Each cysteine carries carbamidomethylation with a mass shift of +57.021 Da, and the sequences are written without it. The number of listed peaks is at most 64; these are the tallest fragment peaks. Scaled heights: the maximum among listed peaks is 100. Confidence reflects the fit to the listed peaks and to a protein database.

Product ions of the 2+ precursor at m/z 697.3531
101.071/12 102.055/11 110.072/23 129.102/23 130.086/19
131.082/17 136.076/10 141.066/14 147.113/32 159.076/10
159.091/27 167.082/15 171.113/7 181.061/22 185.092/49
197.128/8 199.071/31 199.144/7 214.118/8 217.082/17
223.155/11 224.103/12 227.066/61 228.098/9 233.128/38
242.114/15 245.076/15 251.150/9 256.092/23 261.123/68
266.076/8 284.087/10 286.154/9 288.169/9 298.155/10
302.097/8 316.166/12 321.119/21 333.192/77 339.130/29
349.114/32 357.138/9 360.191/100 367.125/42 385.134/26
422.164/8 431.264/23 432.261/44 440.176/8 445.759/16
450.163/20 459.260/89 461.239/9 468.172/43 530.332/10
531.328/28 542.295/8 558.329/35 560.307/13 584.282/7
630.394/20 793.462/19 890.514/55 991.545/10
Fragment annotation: 102.06 = a1; 129.10 = y1-H2O; 130.09 = y1-NH3; 136.08 = Imm-Y; 147.11 = y1; 159.09 = Imm-W; 217.08 = a2; 227.07 = b2-H2O; 245.08 = b2; 284.09 = b3-H2O; 302.10 = b3; 316.17 = y2-NH3; 333.19 = y2; 360.19 = internal PYV; 385.13 = b4-H2O; 432.26 = y3; 445.76 = y7²⁺; 459.26 = internal PYVV; 461.24 = internal TPYV; 531.33 = y4; 558.33 = internal PYVVV; 630.39 = y5; 793.46 = y6; 890.51 = y7; 991.55 = y8
Candidate sequences:
1) EDGTTPYVVVWK - 99%
Elemental formula: C65H96N14O20
Theoretical neutral mass: 1392.6925 Da
Precursor error: -0.6 ppm
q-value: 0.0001
Protein match: Translationally-controlled tumor protein homolog (NCU06464, Q7RYV5)
Position in protein: 151-162
Organism: Neurospora crassa
Stretches of unproven order: E1-D2

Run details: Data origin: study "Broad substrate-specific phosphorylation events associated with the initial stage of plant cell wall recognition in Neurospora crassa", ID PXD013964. Taxonomy: Neurospora crassa. The proteins had been digested by trypsin. These spectra were measured on Q Exactive.